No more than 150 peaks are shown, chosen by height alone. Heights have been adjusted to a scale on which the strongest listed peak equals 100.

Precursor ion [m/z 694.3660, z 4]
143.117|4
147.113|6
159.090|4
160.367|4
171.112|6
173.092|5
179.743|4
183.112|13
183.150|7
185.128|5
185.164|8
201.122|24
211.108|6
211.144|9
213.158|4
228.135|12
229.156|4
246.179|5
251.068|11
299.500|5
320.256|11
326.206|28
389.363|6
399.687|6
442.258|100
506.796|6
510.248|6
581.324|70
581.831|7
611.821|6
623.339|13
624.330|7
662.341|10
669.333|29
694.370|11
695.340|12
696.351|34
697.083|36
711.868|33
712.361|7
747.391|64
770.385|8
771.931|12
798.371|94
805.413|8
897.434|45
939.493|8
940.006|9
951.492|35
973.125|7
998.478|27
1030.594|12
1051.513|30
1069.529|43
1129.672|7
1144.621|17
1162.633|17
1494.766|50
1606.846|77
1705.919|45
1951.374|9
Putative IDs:
#1 SVRPNDEVTAVLAVQTELKECM[Oxidation]VVK 0.90
PTMs: oxidation on M22
Formula: C118H204N32O40S2
Calculated monoisotopic mass: 2773.4354 Da
Mass error: -0.2 ppm
Share of listed intensity explained: 50%
Cleavages seen: 11 of 24
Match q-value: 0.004
Protein match: Prolactin-inducible protein (PIP, P12273)
Observed mass: 2773.435 Da
Assigned peaks: 143.117 [internal AV-28], 147.113 [y1], 171.112 [internal AV], 173.092 [internal TA], 183.112 [internal VT-18], 185.128 [internal LA], 185.164 [internal VL-28], 201.122 [internal VT], 213.158 [internal VL], 228.135 [internal VQ], 229.156 [y2-17], 246.179 [y2], 399.687 [b7^2], 662.341 [y11^2], 669.333 [b6], 711.868 [y12^2], 747.391 [y13^2], 798.371 [b7], 897.434 [b8], 939.493 [y17^2], 998.478 [b9], 1051.513 [b10-18], 1069.529 [b10], 1606.846 [y14], 1705.919 [y15]

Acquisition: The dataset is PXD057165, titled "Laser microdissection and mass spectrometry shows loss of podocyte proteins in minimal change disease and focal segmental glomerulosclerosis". Sample: Homo sapiens. Recorded for this sample: material: kidney glomeruli (laser-microdissected, FFPE biopsy); clinical group: membranous nephropathy. Proteins were proteolysed with trypsin. Analysis was carried out on Q Exactive.